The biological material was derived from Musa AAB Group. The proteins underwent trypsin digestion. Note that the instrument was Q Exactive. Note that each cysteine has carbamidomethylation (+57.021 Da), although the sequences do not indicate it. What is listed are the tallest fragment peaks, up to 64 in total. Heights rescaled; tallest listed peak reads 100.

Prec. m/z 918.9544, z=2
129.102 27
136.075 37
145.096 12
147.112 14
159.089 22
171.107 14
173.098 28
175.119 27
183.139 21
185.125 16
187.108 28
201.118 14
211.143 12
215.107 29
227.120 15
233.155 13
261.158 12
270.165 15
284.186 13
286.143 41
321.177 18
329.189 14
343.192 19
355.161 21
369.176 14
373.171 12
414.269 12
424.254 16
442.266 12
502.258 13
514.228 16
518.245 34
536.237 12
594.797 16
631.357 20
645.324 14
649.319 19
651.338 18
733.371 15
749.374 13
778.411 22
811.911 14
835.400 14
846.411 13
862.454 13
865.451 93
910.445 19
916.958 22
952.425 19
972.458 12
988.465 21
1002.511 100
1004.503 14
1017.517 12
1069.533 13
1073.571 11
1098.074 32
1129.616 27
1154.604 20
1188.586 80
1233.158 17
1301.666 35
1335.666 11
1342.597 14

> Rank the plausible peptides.
1. DVASYLWHSFLGGSAAR 99%

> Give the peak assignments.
{"175.119": "y1", "631.357": "y7", "778.411": "y8", "865.451": "y9", "1002.511": "y10", "1188.586": "y11", "594.797": "y11^2", "1301.666": "y12", "651.338": "y12^2", "811.911": "y15^2", "286.143": "b3", "373.171": "b4", "536.237": "b5", "649.319": "b6", "835.400": "b7", "972.458": "b8", "355.161": "b4-H2O", "187.108": "a2", "910.445": "precursor-NH3^2", "261.158": "int(FL)", "136.075": "immonium Y", "159.089": "immonium W"}

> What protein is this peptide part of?
chitinase (GSMUA_303820.1, A0A8D7B5Z8, Musa acuminata), residues 122 to 138; the same sequence is also encoded elsewhere (other genes: 2).

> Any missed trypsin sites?
None were missed.